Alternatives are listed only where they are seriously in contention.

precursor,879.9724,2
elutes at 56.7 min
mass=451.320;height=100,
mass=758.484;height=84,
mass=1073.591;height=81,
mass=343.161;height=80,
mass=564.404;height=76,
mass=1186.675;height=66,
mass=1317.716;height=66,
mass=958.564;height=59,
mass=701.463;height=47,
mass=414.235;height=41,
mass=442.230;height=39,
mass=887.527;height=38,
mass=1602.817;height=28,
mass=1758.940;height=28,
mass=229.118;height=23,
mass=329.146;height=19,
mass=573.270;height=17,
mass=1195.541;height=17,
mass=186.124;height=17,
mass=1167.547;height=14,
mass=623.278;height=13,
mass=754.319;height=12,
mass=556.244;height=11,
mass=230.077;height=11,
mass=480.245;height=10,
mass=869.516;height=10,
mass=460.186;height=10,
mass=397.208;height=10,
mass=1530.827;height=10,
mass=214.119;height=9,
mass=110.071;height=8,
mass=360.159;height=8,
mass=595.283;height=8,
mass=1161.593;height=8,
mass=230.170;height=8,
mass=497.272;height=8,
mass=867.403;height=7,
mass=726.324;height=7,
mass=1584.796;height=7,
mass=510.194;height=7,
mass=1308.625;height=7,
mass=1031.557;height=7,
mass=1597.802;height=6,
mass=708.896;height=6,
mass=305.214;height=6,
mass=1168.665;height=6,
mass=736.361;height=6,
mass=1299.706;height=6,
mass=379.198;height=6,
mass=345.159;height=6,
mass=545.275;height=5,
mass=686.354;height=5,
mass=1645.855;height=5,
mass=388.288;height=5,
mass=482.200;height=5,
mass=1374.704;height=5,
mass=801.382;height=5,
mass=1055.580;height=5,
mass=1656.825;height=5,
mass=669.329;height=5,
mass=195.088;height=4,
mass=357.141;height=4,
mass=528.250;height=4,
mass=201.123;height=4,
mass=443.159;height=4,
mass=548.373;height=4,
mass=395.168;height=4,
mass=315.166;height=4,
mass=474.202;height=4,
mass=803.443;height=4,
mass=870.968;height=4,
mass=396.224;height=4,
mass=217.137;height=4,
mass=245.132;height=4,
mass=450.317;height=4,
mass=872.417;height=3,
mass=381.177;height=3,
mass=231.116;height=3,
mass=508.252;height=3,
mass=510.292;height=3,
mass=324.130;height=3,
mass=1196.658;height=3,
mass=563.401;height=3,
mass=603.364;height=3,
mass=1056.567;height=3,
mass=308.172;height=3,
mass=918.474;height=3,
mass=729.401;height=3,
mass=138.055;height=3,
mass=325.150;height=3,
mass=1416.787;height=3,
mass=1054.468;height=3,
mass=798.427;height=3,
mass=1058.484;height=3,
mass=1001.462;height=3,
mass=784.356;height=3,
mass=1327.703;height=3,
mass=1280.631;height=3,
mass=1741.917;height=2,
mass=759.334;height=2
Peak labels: 451.320 -> y1 +K[+304.2071] | 564.404 -> y2 +I | 701.463 -> y3 +H | 758.484 -> y4 +G | 887.527 -> y5 +E | 958.564 -> y6 +A | 1073.591 -> y7 +D | 1186.675 -> y8 +L | 1317.716 -> y9 +M | 1416.787 -> y10 +V | 708.896 -> y10++ | 1530.827 -> y11 +N | 1645.855 -> y12 +D | 229.118 -> b2 +LD | 343.161 -> b3 +N | 442.230 -> b4 +V | 573.270 -> b5 +M | 686.354 -> b6 +L | 801.382 -> b7 +D | 872.417 -> b8 +A | 1001.462 -> b9 +E | 1058.484 -> b10 +G | 1195.541 -> b11 +H | 1308.625 -> b12 +I | 869.516 -> y5-H2O | 1055.580 -> y7-H2O | 1056.567 -> y7-NH3 | 1168.665 -> y8-H2O | 1299.706 -> y9-H2O | 325.150 -> b3-H2O | 556.244 -> b5-NH3 | 669.329 -> b6-NH3 | 784.356 -> b7-NH3 | 201.123 -> a2 | 315.166 -> a3 | 414.235 -> a4 | 545.275 -> a5 | 1167.547 -> a11 | 1280.631 -> a12 | 870.968 -> precursor-H2O++ | 1758.940 -> precursor | 186.124 -> NV-CO internal | 195.088 -> GH internal | 214.119 -> NV internal | 217.137 -> ML-CO internal | 230.077 -> DN internal | 231.116 -> VM internal | 245.132 -> ML internal | 308.172 -> GHI internal | 324.130 -> EGH internal | 329.146 -> DNV internal | 345.159 -> NVM internal | 360.159 -> MLD internal | 395.168 -> AEGH internal | 460.186 -> DNVM internal | 110.071 -> imm H | 305.214 -> tag ion
Suggested sequence: LDNVMLDAEGHIK[+304.2071]
How sure: confident
PTMs: a TMTpro tag on K13
Calculated mass: 1757.9307 Da
Protein: Protein kinase C gamma type (Prkcg, P63319)
Residues: 483-495
Protein's organism: Rattus norvegicus
Measured neutral mass: 1757.930 Da
Order not shown by the fragments: none

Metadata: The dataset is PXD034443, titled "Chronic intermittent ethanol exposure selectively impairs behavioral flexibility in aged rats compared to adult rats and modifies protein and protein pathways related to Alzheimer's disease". The sample is from Rattus norvegicus. Sample details: material: hippocampus; time: young adult (8 weeks old at start); tmt mix: ethanol gavage and water gavage rats; fraction: 13. Protein cleavage by trypsin. Recorded on Q Exactive HF.